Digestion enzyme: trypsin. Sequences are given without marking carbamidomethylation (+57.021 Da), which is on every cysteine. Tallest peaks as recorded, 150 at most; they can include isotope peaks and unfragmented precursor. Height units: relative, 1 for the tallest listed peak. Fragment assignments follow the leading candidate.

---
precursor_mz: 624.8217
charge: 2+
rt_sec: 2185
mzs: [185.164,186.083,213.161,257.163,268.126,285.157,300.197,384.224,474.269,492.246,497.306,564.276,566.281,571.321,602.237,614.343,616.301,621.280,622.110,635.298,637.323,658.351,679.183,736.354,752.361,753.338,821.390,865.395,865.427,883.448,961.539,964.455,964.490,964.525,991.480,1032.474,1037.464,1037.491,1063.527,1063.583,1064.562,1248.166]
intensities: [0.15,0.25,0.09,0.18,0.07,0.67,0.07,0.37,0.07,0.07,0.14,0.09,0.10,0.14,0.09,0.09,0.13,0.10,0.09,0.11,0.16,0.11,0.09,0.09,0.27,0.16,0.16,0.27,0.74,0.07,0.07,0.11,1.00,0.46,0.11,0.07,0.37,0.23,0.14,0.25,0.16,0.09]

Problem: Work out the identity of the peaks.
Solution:
566.281 y6
637.323 y7 +A
865.427 y9 +ID
964.490 y10 +V
1063.583 y11 +V
285.157 b3 +NAV
384.224 b4 +V
497.306 b5 +I
268.126 b3-NH3
257.163 a3
616.301 precursor-NH3^2
185.164 int. VI-CO
213.161 int. VI

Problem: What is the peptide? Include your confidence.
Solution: {"NAVVIDAGSTSSK": "90%"}

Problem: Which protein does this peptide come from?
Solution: Ectonucleoside triphosphate diphosphohydrolase (D915_002915, A0A4E0S2S8), residues 39 to 51.

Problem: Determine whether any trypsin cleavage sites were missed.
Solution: Count: 0.

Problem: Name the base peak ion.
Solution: The peak at m/z 964.490 is y10: the last 10 residues (VIDAGSTSSK), charge 1+.

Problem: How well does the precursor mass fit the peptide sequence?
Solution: m/z (calc) = 624.8251; error = -5.5 ppm.